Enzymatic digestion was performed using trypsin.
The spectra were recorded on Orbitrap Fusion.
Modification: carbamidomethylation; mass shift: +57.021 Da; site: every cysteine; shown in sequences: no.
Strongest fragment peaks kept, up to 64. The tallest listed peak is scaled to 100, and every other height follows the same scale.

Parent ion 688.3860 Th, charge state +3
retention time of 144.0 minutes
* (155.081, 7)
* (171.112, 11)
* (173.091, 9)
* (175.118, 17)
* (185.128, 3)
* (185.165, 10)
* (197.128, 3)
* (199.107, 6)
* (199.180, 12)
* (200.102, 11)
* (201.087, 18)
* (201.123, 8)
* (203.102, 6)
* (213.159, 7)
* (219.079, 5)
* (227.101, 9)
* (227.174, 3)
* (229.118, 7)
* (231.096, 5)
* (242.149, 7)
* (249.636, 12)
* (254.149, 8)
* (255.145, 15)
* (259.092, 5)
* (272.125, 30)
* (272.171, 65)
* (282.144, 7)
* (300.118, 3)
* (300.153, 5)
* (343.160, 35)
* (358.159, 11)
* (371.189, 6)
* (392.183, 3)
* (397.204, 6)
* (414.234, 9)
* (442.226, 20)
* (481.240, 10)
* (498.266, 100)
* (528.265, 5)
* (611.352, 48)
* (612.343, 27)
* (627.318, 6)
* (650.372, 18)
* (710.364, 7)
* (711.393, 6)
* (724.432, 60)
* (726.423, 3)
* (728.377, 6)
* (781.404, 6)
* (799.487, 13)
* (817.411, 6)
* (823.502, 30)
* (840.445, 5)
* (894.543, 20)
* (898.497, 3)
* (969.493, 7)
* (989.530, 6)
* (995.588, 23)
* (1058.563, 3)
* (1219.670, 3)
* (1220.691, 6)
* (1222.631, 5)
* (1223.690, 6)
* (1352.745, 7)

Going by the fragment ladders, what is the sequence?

Precursor neutral mass is 2062.136 Da (m/z 688.3860, charge state 3+).

y ions in order from the C-terminus, measured from water plus a proton (19.018):
y1 175.118: +156.100 = R
y2 272.171: +97.053 = P
y4 498.266: +226.095 = perhaps E + P (order unknown)
y5 611.352: +113.086 = L/I
y6 724.432: +113.080 = L/I
y7 823.502: +99.070 = V
y8 894.543: +71.041 = A
y9 995.588: +101.045 = T
y11 1223.690: +228.102 = perhaps D + L/I, or E + V, or M + P, or N + N (order unknown)
y12 1352.745: +129.055 = E
Subtract the last y ion from the whole peptide (MH+): 710.40 = residues not identified by this step

b ions, from the N-terminus, starting at a proton (1.007):
b 272.125: +271.118 = perhaps D + R (order unknown)
b 343.160: +71.035 = A
b 442.226: +99.066 = V
b 612.343: +170.117 = perhaps A + V, or G + L/I (order unknown)
b 711.393: +99.050 = V
b 840.445: +129.052 = E
b 969.493: +129.048 = E

Across the two ladders, b 969.493 to the complement of y 995.588: 99.07 = V

What the steps support is [gap 271.118]AV[gap 170.117]VEEVTAVLL[gap 226.095]PR; they leave the rest open. L stands for leucine or isoleucine, which have the same mass.

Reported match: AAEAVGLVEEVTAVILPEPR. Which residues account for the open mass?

- AAE: calculated 271.117, observed 271.118
- GL: calculated 170.106, observed 170.117
- PE: calculated 226.095, observed 226.095
Whole peptide: calculated 2062.131 Da, measured 2062.136.

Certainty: 99%
Fragment assignments: {"175.118": "y1", "272.171": "y2", "498.266": "y4", "249.636": "y4^2+", "611.352": "y5", "724.432": "y6", "823.502": "y7", "894.543": "y8", "995.588": "y9", "1223.690": "y11", "1352.745": "y12", "726.423": "y13^2+", "272.125": "b3", "343.160": "b4", "442.226": "b5", "612.343": "b7", "711.393": "b8", "840.445": "b9", "969.493": "b10", "255.145": "y2-NH3", "481.240": "b6-H2O", "1222.631": "b13-H2O", "414.234": "a5", "155.081": "internal TA-H2O", "171.112": "internal AV", "173.091": "internal TA", "185.165": "internal LV-CO", "199.107": "internal PE-CO", "199.180": "internal IL-CO", "201.087": "internal AE", "201.123": "internal VT", "213.159": "internal LV", "227.101": "internal PE", "227.174": "internal IL", "229.118": "internal VE", "231.096": "internal EE-CO", "259.092": "internal EE", "282.144": "internal EAV-H2O", "300.153": "internal EAV", "358.159": "internal VEE", "371.189": "internal AEAV"}